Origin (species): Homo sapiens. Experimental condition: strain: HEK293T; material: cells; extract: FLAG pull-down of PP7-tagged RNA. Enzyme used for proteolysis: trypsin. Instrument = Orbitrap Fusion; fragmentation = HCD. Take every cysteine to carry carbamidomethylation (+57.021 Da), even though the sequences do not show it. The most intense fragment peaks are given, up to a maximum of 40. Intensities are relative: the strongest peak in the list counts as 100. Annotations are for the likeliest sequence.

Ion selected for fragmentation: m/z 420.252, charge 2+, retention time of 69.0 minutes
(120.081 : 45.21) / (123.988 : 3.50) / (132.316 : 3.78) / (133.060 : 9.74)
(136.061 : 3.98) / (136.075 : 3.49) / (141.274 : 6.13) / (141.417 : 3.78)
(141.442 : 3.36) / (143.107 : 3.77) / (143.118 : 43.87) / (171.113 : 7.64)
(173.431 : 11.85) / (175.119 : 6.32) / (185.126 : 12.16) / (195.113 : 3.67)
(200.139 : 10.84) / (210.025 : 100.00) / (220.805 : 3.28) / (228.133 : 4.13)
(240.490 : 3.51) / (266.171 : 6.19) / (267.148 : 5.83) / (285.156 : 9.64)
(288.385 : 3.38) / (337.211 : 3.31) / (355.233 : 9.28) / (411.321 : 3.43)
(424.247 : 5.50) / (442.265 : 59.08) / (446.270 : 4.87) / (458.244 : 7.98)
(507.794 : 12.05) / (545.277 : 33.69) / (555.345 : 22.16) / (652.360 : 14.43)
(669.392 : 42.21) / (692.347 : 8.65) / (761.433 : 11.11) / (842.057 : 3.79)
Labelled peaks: y1 at 185.13, y3 at 355.23, y4 at 442.27, y5 at 555.35, y6 at 669.39, b2 at 171.11, b3 at 285.16, y6-NH3 at 652.36, b3-H2O at 267.15, a2 at 143.12, internal LN-CO at 200.14, internal LN at 228.13
Proposed peptides:
- GLNISAVR(+10) (confidence 99%)
Explained intensity: 43%
Backbone bonds with an ion: 5 of 7
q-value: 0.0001
Protein match: Eukaryotic translation initiation factor 4B (EIF4B, P23588)
Residues: 118-125
Taxon: Homo sapiens